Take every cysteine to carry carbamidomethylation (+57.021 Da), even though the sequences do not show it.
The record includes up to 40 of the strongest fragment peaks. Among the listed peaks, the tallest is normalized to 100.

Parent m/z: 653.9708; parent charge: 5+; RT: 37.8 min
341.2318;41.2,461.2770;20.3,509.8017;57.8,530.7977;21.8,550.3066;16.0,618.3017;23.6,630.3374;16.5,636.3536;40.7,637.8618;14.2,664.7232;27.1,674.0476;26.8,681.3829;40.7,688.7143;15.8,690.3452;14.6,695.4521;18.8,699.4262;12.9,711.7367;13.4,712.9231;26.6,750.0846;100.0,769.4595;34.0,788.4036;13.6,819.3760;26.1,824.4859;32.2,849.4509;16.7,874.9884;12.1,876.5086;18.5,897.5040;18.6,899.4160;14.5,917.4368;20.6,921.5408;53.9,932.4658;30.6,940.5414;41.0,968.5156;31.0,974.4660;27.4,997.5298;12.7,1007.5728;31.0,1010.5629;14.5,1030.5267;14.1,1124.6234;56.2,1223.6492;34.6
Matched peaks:
695.4521,y6
824.4859,y7
921.5408,y8
461.2770,y8^2
509.8017,y9^2
897.5040,b9
874.9884,b16^2
636.3536,b18^3
1010.5629,b19^2
674.0476,b19^3
711.7367,b20^3
1124.6234,b21^2
750.0846,b21^3
Putative IDs:
1. ALKN(deam)GIAVEKPIYNHVTGLLDPPELIQPPK (prob. 75%)
Measured neutral mass: 3264.818 Da

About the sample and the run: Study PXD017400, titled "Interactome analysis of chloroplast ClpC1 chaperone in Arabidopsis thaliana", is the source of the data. Sample organism: Arabidopsis thaliana. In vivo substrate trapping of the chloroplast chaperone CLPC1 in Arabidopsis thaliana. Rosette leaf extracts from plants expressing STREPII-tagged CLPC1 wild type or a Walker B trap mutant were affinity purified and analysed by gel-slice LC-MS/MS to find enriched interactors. Recorded for this sample: material: rosette leaf, StrepTactin affinity eluate. The peptides come from proteins digested with trypsin. Acquired on Q Exactive.